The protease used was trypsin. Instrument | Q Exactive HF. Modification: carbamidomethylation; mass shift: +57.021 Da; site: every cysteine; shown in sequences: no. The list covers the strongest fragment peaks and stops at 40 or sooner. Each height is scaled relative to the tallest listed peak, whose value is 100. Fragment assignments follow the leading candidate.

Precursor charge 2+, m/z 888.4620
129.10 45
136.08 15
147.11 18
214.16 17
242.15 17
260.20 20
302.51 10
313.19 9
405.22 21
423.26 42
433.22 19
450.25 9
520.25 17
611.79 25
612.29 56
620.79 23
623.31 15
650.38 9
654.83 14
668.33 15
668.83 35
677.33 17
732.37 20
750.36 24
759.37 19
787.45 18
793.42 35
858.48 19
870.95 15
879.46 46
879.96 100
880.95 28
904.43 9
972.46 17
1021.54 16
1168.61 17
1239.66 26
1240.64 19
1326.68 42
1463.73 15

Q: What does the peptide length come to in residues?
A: It contains 15 residues.

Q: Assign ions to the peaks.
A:
- 147.11: y1 +K
- 260.20: y2 +L
- 423.26: y3 +Y
- 650.38: y5 +NI
- 787.45: y6 +H
- 858.48: y7 +A
- 1021.54: y8 +Y
- 1168.61: y9 +F
- 1239.66: y10 +A
- 1326.68: y11 +S
- 1463.73: y12 +H
- 732.37: y12^2+
- 242.15: b2 +QL
- 313.19: b3 +A
- 450.25: b4 +H
- 620.79: b11^2+
- 677.33: b12^2+ +I
- 129.10: y1-H2O
- 654.83: y11-H2O^2+
- 759.37: y13-NH3^2+
- 433.22: b4-NH3
- 520.25: b5-NH3
- 972.46: b9-NH3
- 611.79: b11-H2O^2+
- 612.29: b11-NH3^2+
- 668.33: b12-H2O^2+
- 668.83: b12-NH3^2+
- 750.36: b13-NH3^2+
- 214.16: a2
- 879.46: prec-H2O^2+
- 879.96: prec-NH3^2+
- 136.08: Y immonium

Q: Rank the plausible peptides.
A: QLAHSAFYAHNIYLK (0.99)

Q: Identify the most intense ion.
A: The ion prec-NH3^2+ gives the peak at m/z 879.96; it corresponds to the whole peptide after loss of ammonia.